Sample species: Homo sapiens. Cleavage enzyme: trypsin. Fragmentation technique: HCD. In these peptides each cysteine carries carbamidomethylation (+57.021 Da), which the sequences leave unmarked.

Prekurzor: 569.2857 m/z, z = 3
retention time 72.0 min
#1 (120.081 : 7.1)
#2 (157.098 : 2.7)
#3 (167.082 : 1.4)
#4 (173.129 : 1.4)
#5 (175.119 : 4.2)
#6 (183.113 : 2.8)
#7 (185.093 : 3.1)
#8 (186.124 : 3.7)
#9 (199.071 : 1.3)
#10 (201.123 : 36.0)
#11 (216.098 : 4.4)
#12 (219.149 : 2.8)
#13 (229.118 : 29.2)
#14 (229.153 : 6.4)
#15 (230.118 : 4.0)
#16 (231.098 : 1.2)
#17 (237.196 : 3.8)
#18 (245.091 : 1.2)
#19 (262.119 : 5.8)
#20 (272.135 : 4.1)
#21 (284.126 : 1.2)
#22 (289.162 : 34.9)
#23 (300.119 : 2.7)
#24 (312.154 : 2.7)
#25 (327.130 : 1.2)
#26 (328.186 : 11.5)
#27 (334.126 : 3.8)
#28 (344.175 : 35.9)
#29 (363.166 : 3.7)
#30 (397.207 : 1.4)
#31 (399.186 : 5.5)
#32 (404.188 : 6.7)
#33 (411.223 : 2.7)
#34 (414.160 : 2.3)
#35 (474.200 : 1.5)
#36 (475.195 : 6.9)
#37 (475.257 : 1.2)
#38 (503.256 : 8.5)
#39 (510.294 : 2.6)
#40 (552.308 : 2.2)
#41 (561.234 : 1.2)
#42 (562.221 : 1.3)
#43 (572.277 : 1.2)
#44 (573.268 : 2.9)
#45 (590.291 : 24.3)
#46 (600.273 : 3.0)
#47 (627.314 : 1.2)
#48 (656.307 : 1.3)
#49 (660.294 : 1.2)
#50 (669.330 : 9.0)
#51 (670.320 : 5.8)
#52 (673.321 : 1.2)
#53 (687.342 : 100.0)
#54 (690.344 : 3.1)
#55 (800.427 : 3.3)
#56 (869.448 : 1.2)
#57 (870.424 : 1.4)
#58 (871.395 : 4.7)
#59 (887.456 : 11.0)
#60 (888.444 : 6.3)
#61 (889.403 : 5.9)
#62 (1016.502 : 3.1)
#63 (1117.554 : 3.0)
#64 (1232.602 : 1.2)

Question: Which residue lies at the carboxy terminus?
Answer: Arginine (R).

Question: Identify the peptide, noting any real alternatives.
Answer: DLVFNTESLPSVDNR
Estimated confidence: 99%
Alternatives: -

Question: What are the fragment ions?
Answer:
175.119 → y1+
289.162 → y2+
404.188 → y3+
503.256 → y4+
590.291 → y5+
687.342 → y6+
344.175 → y6++
800.427 → y7+
887.456 → y8+
1016.502 → y9+
1117.554 → y10+
229.118 → b2+
328.186 → b3+
475.257 → b4+
690.344 → b6+
272.135 → y2-NH3+
573.268 → y5-NH3+
669.330 → y6-H2O+
670.320 → y6-NH3+
869.448 → y8-H2O+
870.424 → y8-NH3+
572.277 → b5-NH3+
673.321 → b6-NH3+
889.403 → b8-NH3+
201.123 → a2+
157.098 → int. PS-CO
167.082 → int. PS-H2O
185.093 → int. PS
216.098 → int. NT
231.098 → int. TE
262.119 → int. FN
363.166 → int. FNT
399.186 → int. PSVD
120.081 → imm. F